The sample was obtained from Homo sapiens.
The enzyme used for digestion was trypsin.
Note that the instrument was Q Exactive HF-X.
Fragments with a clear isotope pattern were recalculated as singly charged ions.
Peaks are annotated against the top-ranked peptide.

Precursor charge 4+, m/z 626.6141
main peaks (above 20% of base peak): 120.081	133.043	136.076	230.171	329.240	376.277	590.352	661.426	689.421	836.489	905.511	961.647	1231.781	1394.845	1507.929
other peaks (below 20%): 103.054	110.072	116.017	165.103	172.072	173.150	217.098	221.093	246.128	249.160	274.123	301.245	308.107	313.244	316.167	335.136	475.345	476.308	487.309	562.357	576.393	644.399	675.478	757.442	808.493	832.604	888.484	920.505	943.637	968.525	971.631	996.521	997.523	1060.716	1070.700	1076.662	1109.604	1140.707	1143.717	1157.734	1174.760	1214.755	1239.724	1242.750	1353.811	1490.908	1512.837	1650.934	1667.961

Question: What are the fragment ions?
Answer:
* 590.352 = b3
* 120.081 = imm(F)
* 689.421 = b4
* 1231.781 = y7
* 1394.845 = y8
* 230.171 = tag ion
* 136.076 = imm(Y)
* 836.489 = b5
* 961.647 = y4
* 133.043 = imm(C(cam))
* 376.277 = y1
* 661.426 = a4
* 1507.929 = y9
* 329.240 = b1
* 1174.760 = y6
* 832.604 = y3
* 476.308 = b2
* 1060.716 = y5
* 246.128 = internal C[Carbamidomethyl]L-CO
* 1667.961 = y10
* 475.345 = y2
* 968.525 = a6
* 562.357 = a3
* 996.521 = b6
* 301.245 = a1
* 274.123 = internal C[Carbamidomethyl]L
* 1214.755 = y7-NH3
* 308.107 = internal FC[Carbamidomethyl]
* 335.136 = internal YGN
* 808.493 = a5
* 1109.604 = b7
* 172.072 = internal GN
* 1650.934 = y10-NH3
* 943.637 = y4-H2O
* 487.309 = internal EK[TMT6plex]
* 1157.734 = y6-NH3
* 221.093 = internal YG
* 1490.908 = y9-NH3

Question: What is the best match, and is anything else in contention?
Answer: [TMT6plex]-VFNVFC[Carbamidomethyl]LYGNVEK[TMT6plex]VK[TMT6plex]
P(correct): 99%
Other contenders: n/a

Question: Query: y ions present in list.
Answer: y1, y2, y3, y4, y5, y6, y7, y8, y9 and y10.

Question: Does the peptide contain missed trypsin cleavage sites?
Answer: missed=1; after K13.

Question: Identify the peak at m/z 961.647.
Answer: The signal at m/z 961.647 is annotated y4: the last 4 residues (EKVK), charge 1+.

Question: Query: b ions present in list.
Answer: b1, b2, b3, b4, b5, b6 and b7.